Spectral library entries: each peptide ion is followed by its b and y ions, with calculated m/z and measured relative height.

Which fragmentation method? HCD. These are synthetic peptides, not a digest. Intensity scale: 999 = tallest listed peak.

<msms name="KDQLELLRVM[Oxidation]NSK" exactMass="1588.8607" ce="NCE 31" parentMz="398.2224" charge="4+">
<mass>147.113 186.598 234.145 244.129 348.188 372.188 375.700 432.242 485.272 488.784 495.223 553.305 594.292 614.314 863.477</mass>
<h>290 30 260 350 80 749 140 649 450 999 30 260 60 160 30</h>
<annotation>"y1" "b3(2+)" "y2" "b2" "y3" "b3" "y6(2+)" "y7(2+)" "b4" "y8(2+)" "y4" "y9(2+)" "y5" "b5" "y7"</annotation>
</msms>

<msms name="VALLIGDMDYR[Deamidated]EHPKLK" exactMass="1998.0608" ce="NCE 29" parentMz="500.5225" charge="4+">
<mass>147.113 171.113 260.197 284.197 357.870 376.227 388.292 397.281 439.892 454.769 485.345 510.365 536.301 567.386 593.814 622.404 659.335 682.413 716.848 745.359 751.446 801.901 858.443 908.531 1071.595</mass>
<h>110 350 140 999 20 60 40 759 80 130 410 150 410 20 899 160 330 140 130 519 320 130 40 30 10</h>
<annotation>"y1" "b2" "y2" "b3" "y8(3+)" "y6(2+)" "y3" "b4" "y10(3+)" "y7(2+)" "y4" "b5" "y8(2+)" "b6" "y9(2+)" "y5" "y10(2+)" "b7" "y11(2+)" "y12(2+)" "y6" "y13(2+)" "y14(2+)" "y7" "y8"</annotation>
</msms>

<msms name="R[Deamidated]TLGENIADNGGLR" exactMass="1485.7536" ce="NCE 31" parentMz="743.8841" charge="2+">
<mass>175.119 259.140 288.203 345.224 372.224 402.246 516.289 558.288 614.818 631.316 656.828 665.341 702.353 815.437 929.480 1058.522 1115.544 1228.628 1329.676</mass>
<h>60 110 20 30 60 110 300 20 90 290 20 30 999 280 470 160 609 260 60</h>
<annotation>"y1" "b2" "y2" "y3" "b3" "y4" "y5" "b5" "y12(2+)" "y6" "b13(2+)" "y13(2+)" "y7" "y8" "y9" "y10" "y11" "y12" "y13"</annotation>
</msms>

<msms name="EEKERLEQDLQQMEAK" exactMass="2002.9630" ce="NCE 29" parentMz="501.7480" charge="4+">
<mass>147.113 218.150 239.620 259.092 303.649 347.193 386.519 457.733 478.233 521.762 579.275 606.292 635.817 699.847 734.350 763.876 1157.543</mass>
<h>80 200 20 20 10 110 40 50 310 60 999 360 240 110 160 10 30</h>
<annotation>"y1" "y2" "y4(2+)" "b2" "y5(2+)" "y3" "b9(3+)" "b7(2+)" "y4" "b8(2+)" "b9(2+)" "y5" "b10(2+)" "b11(2+)" "y6" "b12(2+)" "b9"</annotation>
</msms>

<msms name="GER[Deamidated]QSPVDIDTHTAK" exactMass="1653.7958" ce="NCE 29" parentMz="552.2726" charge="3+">
<mass>147.113 187.071 218.150 279.156 319.198 336.669 344.156 393.211 450.725 456.257 500.259 548.785 557.304 559.247 592.301 656.331 672.331 734.873 755.368 785.415 870.395 900.442 999.511 1096.563 1183.595</mass>
<h>70 400 40 50 90 50 80 170 140 90 60 939 200 80 999 280 500 60 10 270 20 669 120 290 90</h>
<annotation>"y1" "b2" "y2" "y5(2+)" "y3" "y6(2+)" "b3" "y7(2+)" "y8(2+)" "y4" "y9(2+)" "y10(2+)" "y5" "b5" "y11(2+)" "y12(2+)" "y6" "y13(2+)" "b7" "y7" "b8" "y8" "y9" "y10" "y11"</annotation>
</msms>

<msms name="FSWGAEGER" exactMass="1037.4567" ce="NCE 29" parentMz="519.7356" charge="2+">
<mass>175.119 235.108 361.183 402.685 446.201 490.226 561.263 618.284 804.363 891.396</mass>
<h>60 230 120 250 10 140 210 999 749 340</h>
<annotation>"y1" "b2" "y3" "y7(2+)" "y8(2+)" "y4" "y5" "y6" "y7" "y8"</annotation>
</msms>

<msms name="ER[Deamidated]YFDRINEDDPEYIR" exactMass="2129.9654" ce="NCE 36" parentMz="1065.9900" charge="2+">
<mass>175.119 287.135 288.203 451.266 677.362 710.347 792.389 907.416 1036.458 1150.501 1224.564 1263.585 1454.618</mass>
<h>120 10 20 100 999 110 70 10 20 40 10 20 30</h>
<annotation>"y1" "b2" "y2" "y3" "y5" "y11(2+)" "y6" "y7" "y8" "y9" "b9" "y10" "b11"</annotation>
</msms>

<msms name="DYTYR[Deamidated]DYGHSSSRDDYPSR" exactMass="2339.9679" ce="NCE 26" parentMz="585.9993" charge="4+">
<mass>279.098 380.145 436.197 455.204 509.559 522.267 541.747 547.901 585.263 600.263 637.294 653.792 654.617 682.303 688.300 763.835 821.348 899.891</mass>
<h>210 90 40 20 150 80 30 150 90 200 50 30 370 140 999 90 260 80</h>
<annotation>"b2" "b3" "y11(3+)" "y12(3+)" "y13(3+)" "y4" "y9(2+)" "y14(3+)" "y10(2+)" "y15(3+)" "y5" "y11(2+)" "y16(3+)" "y12(2+)" "y17(3+)" "y13(2+)" "y14(2+)" "y15(2+)"</annotation>
</msms>

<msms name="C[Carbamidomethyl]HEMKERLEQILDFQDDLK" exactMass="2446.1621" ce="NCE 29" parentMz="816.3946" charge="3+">
<mass>147.113 260.197 298.097 375.224 427.139 671.306 727.848 765.378 784.390 841.903 880.405 915.437 945.502 979.467 993.489 1011.022 1075.544 1094.494</mass>
<h>200 709 609 190 170 290 360 370 430 410 170 120 110 110 340 410 999 809</h>
<annotation>"y1" "y2" "b2" "y3" "b3" "b10(2+)" "b11(2+)" "y6" "b12(2+)" "b13(2+)" "y7" "b14(2+)" "y15(2+)" "b15(2+)" "y8" "y16(2+)" "y17(2+)" "b17(2+)"</annotation>
</msms>

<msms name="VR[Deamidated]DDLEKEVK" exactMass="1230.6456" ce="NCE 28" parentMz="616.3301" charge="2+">
<mass>147.113 246.181 257.161 372.188 375.224 487.215 488.253 493.743 503.319 566.796 632.361 729.341 745.445 860.472 975.499 986.479 1085.547 1132.584</mass>
<h>160 230 170 20 60 20 120 20 80 130 80 20 100 180 999 80 60 20</h>
<annotation>"y1" "y2" "b2" "b3" "y3" "b4" "y8(2+)" "b8(2+)" "y4" "y9(2+)" "y5" "b6" "y6" "y7" "y8" "b8" "b9" "y9"</annotation>
</msms>